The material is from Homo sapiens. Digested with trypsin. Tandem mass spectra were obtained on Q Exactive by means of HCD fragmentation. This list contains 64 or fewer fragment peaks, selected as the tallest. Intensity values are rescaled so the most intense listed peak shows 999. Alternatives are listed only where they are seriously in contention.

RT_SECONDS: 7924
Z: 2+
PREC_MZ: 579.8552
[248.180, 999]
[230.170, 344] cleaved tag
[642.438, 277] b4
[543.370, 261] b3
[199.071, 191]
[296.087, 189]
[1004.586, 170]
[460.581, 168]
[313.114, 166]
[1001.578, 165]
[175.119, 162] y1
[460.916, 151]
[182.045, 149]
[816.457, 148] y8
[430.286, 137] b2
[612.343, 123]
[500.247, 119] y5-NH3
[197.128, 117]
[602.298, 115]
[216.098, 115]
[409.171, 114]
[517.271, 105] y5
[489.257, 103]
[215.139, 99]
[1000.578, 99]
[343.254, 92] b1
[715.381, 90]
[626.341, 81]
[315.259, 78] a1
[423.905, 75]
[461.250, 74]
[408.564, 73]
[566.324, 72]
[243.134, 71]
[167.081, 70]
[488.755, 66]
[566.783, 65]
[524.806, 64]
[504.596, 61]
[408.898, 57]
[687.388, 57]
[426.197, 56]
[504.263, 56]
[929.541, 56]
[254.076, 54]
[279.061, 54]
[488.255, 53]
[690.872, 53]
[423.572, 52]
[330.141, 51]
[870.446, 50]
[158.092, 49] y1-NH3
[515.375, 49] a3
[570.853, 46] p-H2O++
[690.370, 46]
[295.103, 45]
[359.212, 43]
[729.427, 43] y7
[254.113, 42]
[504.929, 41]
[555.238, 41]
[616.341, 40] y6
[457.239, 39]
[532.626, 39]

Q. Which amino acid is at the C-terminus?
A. Arginine, R.

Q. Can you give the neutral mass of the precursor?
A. Applying (m/z − 1.00728) × 2 yields 1157.696 Da.

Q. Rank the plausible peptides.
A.
#1 [TMT6plex]-LSLVPSSAR, firm, 99%

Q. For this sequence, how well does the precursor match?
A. The error is -1.1 ppm, given a calculated m/z of 579.8558.

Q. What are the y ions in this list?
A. y1, y5, y6, y7 and y8.